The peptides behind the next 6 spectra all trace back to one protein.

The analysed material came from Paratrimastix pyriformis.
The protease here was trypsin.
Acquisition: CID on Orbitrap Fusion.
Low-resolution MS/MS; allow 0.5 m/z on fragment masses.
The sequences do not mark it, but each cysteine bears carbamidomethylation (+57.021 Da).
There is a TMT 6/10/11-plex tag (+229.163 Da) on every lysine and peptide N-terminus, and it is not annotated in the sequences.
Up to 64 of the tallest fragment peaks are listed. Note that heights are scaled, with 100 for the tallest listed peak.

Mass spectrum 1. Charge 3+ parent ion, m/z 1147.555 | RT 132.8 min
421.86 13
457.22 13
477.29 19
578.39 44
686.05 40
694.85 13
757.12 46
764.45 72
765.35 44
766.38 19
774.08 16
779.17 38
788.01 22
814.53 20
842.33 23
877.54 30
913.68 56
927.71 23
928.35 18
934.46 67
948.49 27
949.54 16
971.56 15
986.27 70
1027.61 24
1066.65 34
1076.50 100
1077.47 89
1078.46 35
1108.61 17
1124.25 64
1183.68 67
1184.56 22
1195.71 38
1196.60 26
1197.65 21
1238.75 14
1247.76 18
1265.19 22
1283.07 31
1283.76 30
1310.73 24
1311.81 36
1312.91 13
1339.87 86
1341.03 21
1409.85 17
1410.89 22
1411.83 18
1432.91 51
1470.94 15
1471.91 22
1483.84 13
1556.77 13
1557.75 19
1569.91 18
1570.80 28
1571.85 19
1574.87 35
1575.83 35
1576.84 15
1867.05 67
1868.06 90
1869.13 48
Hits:
1. DCVTHAYPNTWPSLCVDSCALWTTK (near certain, 99%)
Identified fragments: 421.86 b5(2+); 457.22 b6(2+); 477.29 y2 or a2; 578.39 y3; 694.85 b10(2+); 764.45 y4; 765.35 y4 iso1; 788.01 b11(2+); 814.53 a5; 842.33 b5 or y12(2+); 877.54 y5; 913.68 b6; 927.71 b14-18(2+); 934.46 y14(2+); 948.49 y6; 949.54 y6 iso1; 1076.50 b7; 1108.61 y7; 1195.71 y8; 1196.60 y8 iso1; 1310.73 y9; 1409.85 y10; 1556.77 b11-18; 1557.75 b11-17; 1569.91 y11; 1574.87 b11; 1575.83 b11 iso1; 1867.05 y14; 1868.06 y14 iso1

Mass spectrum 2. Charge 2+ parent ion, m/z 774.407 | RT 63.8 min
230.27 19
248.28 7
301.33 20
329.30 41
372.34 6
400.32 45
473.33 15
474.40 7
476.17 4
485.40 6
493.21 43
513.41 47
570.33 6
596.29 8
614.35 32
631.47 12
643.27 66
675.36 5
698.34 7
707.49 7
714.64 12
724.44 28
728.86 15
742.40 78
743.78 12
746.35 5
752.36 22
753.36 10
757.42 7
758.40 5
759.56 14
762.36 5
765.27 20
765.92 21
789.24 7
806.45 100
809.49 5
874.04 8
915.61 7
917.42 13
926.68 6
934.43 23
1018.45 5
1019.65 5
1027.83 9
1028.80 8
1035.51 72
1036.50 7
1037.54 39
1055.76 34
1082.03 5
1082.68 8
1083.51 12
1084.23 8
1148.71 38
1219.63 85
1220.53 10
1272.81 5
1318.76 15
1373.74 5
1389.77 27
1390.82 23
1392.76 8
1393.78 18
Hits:
1. VALTQPSEGCTR (near certain, 99%)
Identified fragments: 301.33 a1; 329.30 b1; 372.34 a2; 400.32 b2; 476.17 y4-17; 485.40 a3; 493.21 y4; 513.41 b3; 614.35 b4; 714.64 a5; 724.44 b5-18; 742.40 b5; 765.27 p-18(2+); 806.45 y7; 917.42 y8-17; 926.68 b7; 934.43 y8; 1018.45 y9-17; 1035.51 y9; 1036.50 y9 iso1; 1037.54 b8-18; 1055.76 b8; 1148.71 y10; 1219.63 y11; 1220.53 y11 iso1; 1272.81 b10; 1373.74 b11

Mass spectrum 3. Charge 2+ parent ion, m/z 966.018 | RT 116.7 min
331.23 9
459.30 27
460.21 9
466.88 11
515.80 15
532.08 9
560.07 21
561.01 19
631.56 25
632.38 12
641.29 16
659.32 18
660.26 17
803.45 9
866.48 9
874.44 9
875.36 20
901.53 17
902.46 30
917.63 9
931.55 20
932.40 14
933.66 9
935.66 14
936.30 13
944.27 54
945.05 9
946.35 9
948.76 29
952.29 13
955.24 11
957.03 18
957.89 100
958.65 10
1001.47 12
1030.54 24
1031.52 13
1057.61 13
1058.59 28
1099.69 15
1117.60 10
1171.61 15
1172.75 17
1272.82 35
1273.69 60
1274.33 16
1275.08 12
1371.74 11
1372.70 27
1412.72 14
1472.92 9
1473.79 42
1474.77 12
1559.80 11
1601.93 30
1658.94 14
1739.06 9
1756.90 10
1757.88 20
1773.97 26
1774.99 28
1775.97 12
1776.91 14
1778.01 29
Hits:
1. TQTVTNGVSYMFVVR (near certain, 99%)
Identified fragments: 331.23 b1; 459.30 b2; 460.21 b2 iso1; 631.56 a4; 641.29 b4-18; 659.32 b4; 874.44 b6; 901.53 y7; 931.55 b7; 932.40 b7 iso1; 957.03 p-18(2+); 957.89 p-17(2+); 1030.54 b8; 1031.52 b8 iso1; 1057.61 y9; 1099.69 b9-18; 1117.60 b9; 1171.61 y10; 1272.82 y11; 1371.74 y12; 1472.92 y13; 1739.06 b14-18; 1756.90 b14

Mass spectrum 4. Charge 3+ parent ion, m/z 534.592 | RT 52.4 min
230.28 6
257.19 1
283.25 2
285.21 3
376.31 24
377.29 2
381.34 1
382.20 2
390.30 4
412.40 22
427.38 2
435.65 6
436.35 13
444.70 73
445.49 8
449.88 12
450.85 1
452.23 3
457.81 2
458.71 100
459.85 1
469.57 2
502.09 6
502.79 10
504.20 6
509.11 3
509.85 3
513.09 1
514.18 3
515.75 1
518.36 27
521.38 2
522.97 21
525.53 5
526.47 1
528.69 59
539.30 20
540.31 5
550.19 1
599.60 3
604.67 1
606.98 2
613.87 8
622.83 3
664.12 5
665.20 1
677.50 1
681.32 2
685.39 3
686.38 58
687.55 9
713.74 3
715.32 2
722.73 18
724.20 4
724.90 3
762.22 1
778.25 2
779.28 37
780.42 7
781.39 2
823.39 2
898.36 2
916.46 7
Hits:
1. CCNDHFYK (near certain, 99%)
Identified fragments: 376.31 y1; 377.29 y1 iso1; 412.40 y4(2+); 449.88 b5-18(2+); 458.71 b5(2+); 521.38 y2-18; 528.69 p-18(3+); 539.30 y2; 540.31 y2 iso1; 613.87 b7(2+); 664.12 b3; 665.20 b3 iso1; 686.38 y3; 687.55 y3 iso1; 779.28 b4; 780.42 b4 iso1; 916.46 b5

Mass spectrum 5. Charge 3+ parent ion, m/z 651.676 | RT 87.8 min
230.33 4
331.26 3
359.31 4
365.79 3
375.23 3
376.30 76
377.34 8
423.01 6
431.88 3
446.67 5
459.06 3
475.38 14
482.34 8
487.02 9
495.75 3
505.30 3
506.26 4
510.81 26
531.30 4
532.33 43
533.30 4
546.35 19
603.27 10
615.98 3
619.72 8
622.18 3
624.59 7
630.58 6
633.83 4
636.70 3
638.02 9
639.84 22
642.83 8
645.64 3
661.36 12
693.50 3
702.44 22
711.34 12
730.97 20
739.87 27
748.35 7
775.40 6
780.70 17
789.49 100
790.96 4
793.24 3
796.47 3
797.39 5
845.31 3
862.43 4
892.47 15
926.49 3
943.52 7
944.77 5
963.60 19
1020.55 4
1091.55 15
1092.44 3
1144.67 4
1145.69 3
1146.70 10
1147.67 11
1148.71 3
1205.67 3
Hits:
1. WTM[Oxidation]EVAGANSEGVK (near certain, 99%)
Identified fragments: 331.26 y4(2+); 359.31 y1-17; 376.30 y1; 377.34 y1 iso1; 431.88 y6(2+); 475.38 y2; 487.02 y8-18(2+); 495.75 y8(2+); 510.81 b7(2+); 531.30 y9(2+); 532.33 y3; 533.30 y3 iso1; 546.35 b8(2+); 603.27 b9(2+); 638.02 b10-18(2+); 661.36 y4; 702.44 b11-18(2+); 711.34 b11(2+); 730.97 b12-18(2+); 739.87 b12(2+); 775.40 b4-18; 789.49 b13(2+); 793.24 b4; 862.43 y6; 892.47 b5; 963.60 b6; 1020.55 b7; 1091.55 b8; 1092.44 b8 iso1; 1205.67 b9

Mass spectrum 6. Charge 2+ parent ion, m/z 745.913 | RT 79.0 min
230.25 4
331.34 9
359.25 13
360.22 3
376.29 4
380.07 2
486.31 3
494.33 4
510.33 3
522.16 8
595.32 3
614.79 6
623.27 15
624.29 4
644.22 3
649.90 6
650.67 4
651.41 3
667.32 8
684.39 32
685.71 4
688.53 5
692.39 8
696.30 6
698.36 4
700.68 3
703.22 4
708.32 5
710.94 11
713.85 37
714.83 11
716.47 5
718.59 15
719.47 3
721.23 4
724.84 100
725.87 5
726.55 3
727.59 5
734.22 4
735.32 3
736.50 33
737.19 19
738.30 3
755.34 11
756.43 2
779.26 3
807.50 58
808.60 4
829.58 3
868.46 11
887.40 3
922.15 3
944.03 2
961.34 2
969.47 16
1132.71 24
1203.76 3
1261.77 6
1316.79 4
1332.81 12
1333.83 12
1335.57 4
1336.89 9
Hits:
1. EYTLAPGQNLR (near certain, 99%)
Identified fragments: 331.34 a1; 359.25 b1; 360.22 b1 iso1; 494.33 a2; 522.16 b2; 595.32 a3; 623.27 b3; 624.29 b3 iso1; 667.32 y6-17; 684.39 y6; 708.32 a4; 718.59 b4-18; 719.47 b4-18 iso1; 736.50 b4; 737.19 p-18(2+); 755.34 y7; 756.43 y7 iso1; 807.50 b5; 808.60 b5 iso1; 868.46 y8; 961.34 b7; 969.47 y9; 1132.71 y10; 1203.76 b9; 1316.79 b10

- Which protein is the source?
  Tenascin (PAPYR_951, A0ABQ8UT77).